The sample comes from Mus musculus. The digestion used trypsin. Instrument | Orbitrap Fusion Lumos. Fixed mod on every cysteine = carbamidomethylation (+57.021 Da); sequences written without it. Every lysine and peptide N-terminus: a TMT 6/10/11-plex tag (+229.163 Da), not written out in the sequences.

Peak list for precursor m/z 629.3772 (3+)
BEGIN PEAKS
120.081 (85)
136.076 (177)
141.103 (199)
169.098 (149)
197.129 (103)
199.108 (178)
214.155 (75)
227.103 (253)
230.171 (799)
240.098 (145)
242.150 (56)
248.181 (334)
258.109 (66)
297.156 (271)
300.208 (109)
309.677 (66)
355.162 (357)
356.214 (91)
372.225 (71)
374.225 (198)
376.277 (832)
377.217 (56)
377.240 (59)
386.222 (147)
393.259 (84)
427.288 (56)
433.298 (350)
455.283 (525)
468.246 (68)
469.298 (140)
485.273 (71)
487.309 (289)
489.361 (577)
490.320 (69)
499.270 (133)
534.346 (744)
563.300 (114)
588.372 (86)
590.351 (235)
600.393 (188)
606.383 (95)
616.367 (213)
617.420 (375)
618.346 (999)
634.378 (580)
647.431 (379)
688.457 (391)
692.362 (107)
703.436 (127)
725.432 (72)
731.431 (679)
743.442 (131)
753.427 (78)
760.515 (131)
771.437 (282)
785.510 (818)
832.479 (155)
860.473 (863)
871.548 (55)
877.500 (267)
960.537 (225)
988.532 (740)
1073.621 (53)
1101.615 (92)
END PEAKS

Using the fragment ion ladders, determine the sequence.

The precursor ion at m/z 629.3772 carries charge 3+, so its neutral mass is 1885.110 Da.

y series, reading in from the C-terminus, initial value water plus a proton (19.018):
y1 376.277: +357.259 = K(+229.16)
y2 489.361: +113.084 = L/I
y3 617.420: +128.059 = Q
y4 688.457: +71.037 = A
y5 785.510: +97.053 = P
Remaining mass between the last y ion and MH+: 1100.61 = a gap of unknown composition

b series from the N-terminal end, starting value H+ (1.007):
b2 455.283: +454.276 = a gap that may be P + Q, after taking off the terminal +229.16 (this step gives no order)
b3 618.346: +163.063 = Y
b4 731.431: +113.085 = L/I
b5 860.473: +129.042 = E
b6 988.532: +128.059 = Q
b7 1101.615: +113.083 = L/I

Combined: {454.276}YLEQLPAQLK. These steps give only the mass of each gap. Mass does not tell L from I, so L stands for either.

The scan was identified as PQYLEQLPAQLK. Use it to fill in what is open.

454.276 Da is (+229.16)-PQ, whose residues add up to 454.274.
Whole peptide: calculated 1885.108 Da, measured 1885.110.

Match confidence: near certain, 99%
Assignments: 136.076 [Y immonium]; 141.103 [internal PA-CO]; 169.098 [internal PA]; 214.155 [internal QL-CO]; 230.171 [cleaved tag]; 240.098 [internal EQ-H2O]; 242.150 [internal QL]; 258.109 [internal EQ]; 297.156 [internal PAQ]; 376.277 [y1]; 393.259 [y5^2]; 427.288 [a2]; 455.283 [b2]; 468.246 [internal EQLP]; 489.361 [y2]; 590.351 [a3]; 600.393 [y3-NH3]; 617.420 [y3]; 618.346 [b3]; 688.457 [y4]; 703.436 [a4]; 731.431 [b4]; 785.510 [y5]; 832.479 [a5]; 860.473 [b5]; 960.537 [a6]; 988.532 [b6]; 1073.621 [a7]; 1101.615 [b7]